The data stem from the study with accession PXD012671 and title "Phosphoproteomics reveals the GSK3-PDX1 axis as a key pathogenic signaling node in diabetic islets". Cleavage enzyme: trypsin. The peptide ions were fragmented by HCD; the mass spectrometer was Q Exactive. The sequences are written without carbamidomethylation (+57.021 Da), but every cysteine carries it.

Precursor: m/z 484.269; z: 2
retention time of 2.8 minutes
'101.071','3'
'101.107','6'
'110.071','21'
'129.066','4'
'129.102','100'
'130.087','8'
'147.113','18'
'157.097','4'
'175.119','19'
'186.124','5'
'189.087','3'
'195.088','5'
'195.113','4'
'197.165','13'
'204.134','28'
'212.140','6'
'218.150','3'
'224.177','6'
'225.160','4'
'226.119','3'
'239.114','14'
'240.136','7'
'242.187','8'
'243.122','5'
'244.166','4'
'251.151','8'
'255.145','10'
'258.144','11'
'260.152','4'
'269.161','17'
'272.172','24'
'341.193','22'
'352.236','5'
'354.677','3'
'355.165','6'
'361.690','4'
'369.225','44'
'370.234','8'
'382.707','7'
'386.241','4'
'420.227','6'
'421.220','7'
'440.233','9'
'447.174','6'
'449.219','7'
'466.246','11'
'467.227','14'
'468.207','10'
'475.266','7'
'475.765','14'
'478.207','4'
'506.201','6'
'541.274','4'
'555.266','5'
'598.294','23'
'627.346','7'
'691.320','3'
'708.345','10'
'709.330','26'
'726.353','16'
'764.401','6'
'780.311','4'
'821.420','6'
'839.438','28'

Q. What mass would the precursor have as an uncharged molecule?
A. 966.523 Da, from (m/z − 1.00728) × 2.

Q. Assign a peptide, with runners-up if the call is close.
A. KLQGAEHGK
Conf.: confident
Other possibilities: none in contention

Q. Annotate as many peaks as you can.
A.
129.102	y1-H2O
839.438	y8
204.134	y2
709.330	y7-NH3
598.294	y6
341.193	y3
110.071	immonium H
147.113	y1
726.353	y7
708.345	y7-H2O
130.087	y1-NH3
242.187	b2
627.346	b6
475.266	p-H2O(2+)
382.707	b7(2+)
101.107	a1
224.177	b2-H2O
764.401	b7
355.165	y7-NH3(2+)
821.420	b8
195.088	int. HG
186.124	y2-H2O
352.236	b3-H2O
541.274	y5
129.066	int. GA
225.160	b2-NH3
101.071	immonium Q
354.677	y7-H2O(2+)

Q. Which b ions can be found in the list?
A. b2, b6, b7 and b8.

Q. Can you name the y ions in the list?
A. y1, y2, y3, y5, y6, y7 and y8.

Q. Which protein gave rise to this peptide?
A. Cytoplasmic dynein 1 light intermediate chain 2 (DYNC1LI2, O43237, Homo sapiens), residues 73 to 81 (shared; other genes: 1).